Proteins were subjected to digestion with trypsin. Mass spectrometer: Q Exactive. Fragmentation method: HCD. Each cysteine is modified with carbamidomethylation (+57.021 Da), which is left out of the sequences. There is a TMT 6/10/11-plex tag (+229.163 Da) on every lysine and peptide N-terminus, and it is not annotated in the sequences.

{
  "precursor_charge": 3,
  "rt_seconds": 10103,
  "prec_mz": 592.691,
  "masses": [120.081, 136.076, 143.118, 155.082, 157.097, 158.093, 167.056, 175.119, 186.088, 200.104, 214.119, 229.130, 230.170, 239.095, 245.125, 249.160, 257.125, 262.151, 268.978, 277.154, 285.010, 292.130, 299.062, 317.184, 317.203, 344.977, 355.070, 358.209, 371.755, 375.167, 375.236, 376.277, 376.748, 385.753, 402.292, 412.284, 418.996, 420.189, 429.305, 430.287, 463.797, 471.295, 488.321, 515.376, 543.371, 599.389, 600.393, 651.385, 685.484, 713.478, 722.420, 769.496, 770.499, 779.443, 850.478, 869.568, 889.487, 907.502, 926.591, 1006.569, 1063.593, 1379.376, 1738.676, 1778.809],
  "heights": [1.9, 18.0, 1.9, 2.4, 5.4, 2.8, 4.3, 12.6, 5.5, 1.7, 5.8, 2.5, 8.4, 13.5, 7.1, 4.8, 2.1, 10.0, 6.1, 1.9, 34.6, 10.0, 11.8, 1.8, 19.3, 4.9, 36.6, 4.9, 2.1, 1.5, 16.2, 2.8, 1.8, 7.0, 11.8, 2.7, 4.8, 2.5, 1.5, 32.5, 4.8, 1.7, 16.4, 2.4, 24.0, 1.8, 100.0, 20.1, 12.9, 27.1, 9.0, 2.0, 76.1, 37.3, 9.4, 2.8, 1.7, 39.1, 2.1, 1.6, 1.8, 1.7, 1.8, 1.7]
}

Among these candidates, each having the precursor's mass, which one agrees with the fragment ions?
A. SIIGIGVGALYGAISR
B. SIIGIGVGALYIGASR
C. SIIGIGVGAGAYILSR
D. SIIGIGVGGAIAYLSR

C = SIIGIGVGAGAYILSR.

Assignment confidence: 0.99
Fragment ions: Imm-Y at 136.08, int. GV at 157.10, y1-NH3 at 158.09, y1 at 175.12, int. GAG at 186.09, int. AGA at 200.10, int. GVG at 214.12, intact tag at 230.17, y2-NH3 at 245.13, int. YI-CO at 249.16, int. GAGA at 257.13, y2 at 262.15, int. YI at 277.15, int. GAY at 292.13, b1 at 317.20, y3-NH3 at 358.21, y3 at 375.24, a2 at 402.29, b2 at 430.29, y4-NH3 at 471.30, y4 at 488.32, a3 at 515.38, b3 at 543.37, b4 at 600.39, y5 at 651.39, a5 at 685.48, b5 at 713.48, y6 at 722.42, b6 at 770.50, y7 at 779.44, y8 at 850.48, b7 at 869.57, y9-H2O at 889.49, y9 at 907.50, b8 at 926.59, y10 at 1006.57, y11 at 1063.59